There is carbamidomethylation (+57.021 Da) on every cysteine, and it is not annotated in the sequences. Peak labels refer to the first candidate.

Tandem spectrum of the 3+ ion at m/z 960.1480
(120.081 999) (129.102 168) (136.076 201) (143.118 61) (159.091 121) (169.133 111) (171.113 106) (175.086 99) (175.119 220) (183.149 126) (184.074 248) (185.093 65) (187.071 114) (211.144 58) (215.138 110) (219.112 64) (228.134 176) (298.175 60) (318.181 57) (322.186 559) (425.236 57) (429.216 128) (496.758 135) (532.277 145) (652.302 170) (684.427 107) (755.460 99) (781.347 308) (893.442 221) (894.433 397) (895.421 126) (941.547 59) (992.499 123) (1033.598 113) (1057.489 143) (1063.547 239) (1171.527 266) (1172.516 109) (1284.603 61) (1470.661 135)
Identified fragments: F immonium at 120.08; y2 at 322.19; y7 at 894.43; y6 at 781.35; y9 at 1171.53; b10 at 1063.55; b8 at 893.44; y1 at 175.12; Y immonium at 136.08; internal-LN at 228.13; y5 at 652.30; y8 at 1057.49; y12 at 1470.66; b4 at 429.22; internal-PL-CO at 183.15; b9 at 992.50; internal-GE at 187.07; internal-VA at 171.11; b2 at 185.09; y3²⁺ at 219.11; internal-VA-CO at 143.12; y10 at 1284.60; b3 at 298.18; internal-PL at 211.14; internal-VAF at 318.18
Candidate peptides:
  SPLMSTYLVAFVVGELNYIETNDFR (prob. 0.99)
Monoisotopic mass: 2877.4259 Da
Bond coverage: 16 of 24
Source protein: Aminopeptidase (NCU09228, Q7S394)
Location: 298-322

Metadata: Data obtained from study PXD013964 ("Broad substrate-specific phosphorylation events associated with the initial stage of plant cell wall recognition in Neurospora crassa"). Sampled organism(s): Neurospora crassa. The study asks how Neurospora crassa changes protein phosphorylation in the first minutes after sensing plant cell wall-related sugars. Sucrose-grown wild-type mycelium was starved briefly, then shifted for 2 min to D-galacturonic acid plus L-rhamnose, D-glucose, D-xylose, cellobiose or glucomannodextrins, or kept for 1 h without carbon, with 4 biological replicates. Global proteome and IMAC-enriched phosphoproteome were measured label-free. Conditions of this sample: strain: FGSC 2489; genotype: wild type; medium: Vogel's salts, pre-grown on 2% sucrose; treatment: glucomannodextrins; dose: 2 mM; time: 2 minute. Digested with trypsin. Note that the instrument was Q Exactive.